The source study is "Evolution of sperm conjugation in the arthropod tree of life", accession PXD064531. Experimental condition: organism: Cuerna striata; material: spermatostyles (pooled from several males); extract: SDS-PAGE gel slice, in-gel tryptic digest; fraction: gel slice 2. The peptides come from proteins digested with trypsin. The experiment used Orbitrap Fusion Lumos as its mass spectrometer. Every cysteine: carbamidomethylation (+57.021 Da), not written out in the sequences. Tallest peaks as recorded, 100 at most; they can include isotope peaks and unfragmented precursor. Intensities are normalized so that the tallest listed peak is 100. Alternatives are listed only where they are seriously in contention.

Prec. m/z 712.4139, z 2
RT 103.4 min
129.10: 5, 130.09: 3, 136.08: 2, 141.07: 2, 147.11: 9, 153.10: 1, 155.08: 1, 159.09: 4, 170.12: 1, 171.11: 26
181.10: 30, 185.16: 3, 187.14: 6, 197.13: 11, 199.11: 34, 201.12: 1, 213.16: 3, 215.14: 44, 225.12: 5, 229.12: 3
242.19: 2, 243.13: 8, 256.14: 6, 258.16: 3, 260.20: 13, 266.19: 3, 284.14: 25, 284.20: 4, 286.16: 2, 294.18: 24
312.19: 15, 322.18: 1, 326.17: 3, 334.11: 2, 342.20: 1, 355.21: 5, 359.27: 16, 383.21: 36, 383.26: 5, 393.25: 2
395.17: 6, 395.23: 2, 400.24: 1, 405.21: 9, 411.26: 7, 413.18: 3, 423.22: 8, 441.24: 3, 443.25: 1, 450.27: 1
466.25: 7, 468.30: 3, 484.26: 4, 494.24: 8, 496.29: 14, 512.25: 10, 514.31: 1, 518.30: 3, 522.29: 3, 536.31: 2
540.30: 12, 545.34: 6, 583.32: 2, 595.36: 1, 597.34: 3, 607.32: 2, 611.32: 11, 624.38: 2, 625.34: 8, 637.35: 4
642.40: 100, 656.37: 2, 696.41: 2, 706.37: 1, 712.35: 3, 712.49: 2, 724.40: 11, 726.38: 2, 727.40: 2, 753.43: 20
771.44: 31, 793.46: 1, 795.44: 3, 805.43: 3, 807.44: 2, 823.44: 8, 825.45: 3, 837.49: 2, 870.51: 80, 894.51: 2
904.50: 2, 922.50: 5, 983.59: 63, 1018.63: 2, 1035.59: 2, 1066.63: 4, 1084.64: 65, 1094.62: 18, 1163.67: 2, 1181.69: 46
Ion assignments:
147.11  y1
260.20  y2
359.27  y3
545.34  y4
642.40  y5
771.44  y6
870.51  y7
983.59  y8
1084.64  y9
1181.69  y10
243.13  b2
441.24  b4
129.10  y1-18
130.09  y1-17
242.19  y2-18
753.43  y6-18
1066.63  y9-18
1163.67  y10-18
225.12  b2-18
322.18  b3-18
423.22  b4-18
536.31  b5-18
215.14  a2
312.19  a3
171.11  int PT-28
181.10  int PT-18
185.16  int IV-28
199.11  int PT
201.12  int VE-28
213.16  int IV
229.12  int VE
256.14  int PW-28
258.16  int WV-28
284.14  int PW
286.16  int WV
326.17  int VEP
342.20  int IVE
383.21  int PWV
395.17  int EPW-18
411.26  int PTIV
413.18  int EPW
443.25  int TIVE
496.29  int PWVL
512.25  int VEPW
540.30  int PTIVE
637.35  int PTIVEP
159.09  W immonium
Candidate: ELPTIVEPWVLK (confidence 0.99)
Mods: none; Molecular formula: C69H110N14O18; Monoisotopic mass: 1422.8123 Da; Intensity explained: 78%; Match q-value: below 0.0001; Observed mass: 1422.813 Da; Order not shown by the fragments: E1-L2